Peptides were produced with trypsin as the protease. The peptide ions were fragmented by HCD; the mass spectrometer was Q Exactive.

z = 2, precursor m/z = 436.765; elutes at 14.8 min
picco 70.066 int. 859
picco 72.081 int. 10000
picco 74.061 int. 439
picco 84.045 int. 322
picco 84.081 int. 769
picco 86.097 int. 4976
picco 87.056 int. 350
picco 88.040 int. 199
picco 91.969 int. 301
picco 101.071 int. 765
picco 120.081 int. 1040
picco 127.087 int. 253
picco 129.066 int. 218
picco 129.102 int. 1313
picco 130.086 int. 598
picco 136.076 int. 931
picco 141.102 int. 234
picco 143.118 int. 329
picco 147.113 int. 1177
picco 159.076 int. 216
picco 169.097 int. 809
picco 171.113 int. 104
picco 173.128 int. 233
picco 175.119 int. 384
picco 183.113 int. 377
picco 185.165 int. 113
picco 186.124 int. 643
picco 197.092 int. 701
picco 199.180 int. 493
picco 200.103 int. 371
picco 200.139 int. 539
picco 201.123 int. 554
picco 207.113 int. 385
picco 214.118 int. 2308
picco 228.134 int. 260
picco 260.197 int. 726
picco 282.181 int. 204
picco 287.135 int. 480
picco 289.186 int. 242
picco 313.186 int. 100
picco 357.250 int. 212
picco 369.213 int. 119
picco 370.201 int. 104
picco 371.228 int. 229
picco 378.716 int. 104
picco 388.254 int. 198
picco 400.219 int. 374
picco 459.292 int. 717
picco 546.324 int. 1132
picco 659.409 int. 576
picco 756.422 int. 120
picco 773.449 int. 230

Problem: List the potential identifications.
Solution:
1. VNLSAQLK: 0.99

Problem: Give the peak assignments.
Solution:
- 72.081: imm. V
- 86.097: imm. L/I
- 214.118: b2
- 129.102: y1-H2O
- 147.113: y1
- 546.324: y5
- 84.081: imm. K-NH3
- 101.071: imm. Q
- 260.197: y2
- 459.292: y4
- 197.092: b2-NH3
- 186.124: a2
- 130.086: y1-NH3
- 659.409: y6
- 201.123: internal-LS
- 200.139: internal-NL-CO
- 287.135: internal-SAQ
- 183.113: internal-LS-H2O
- 400.219: internal-LSAQ
- 200.103: internal-AQ
- 87.056: imm. N
- 84.045: imm. Q-NH3
- 228.134: internal-NL
- 173.128: internal-LS-CO
- 773.449: y7
- 371.228: y3-NH3
- 159.076: internal-SA
- 388.254: y3
- 756.422: y7-NH3
- 378.716: y7-NH3^2+
- 313.186: internal-AQL

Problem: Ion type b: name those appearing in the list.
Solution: b2.

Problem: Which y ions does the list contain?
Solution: y1, y2, y3, y4, y5, y6 and y7.

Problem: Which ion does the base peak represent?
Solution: The signal at m/z 72.081 corresponds to imm. V, namely the immonium ion of valine.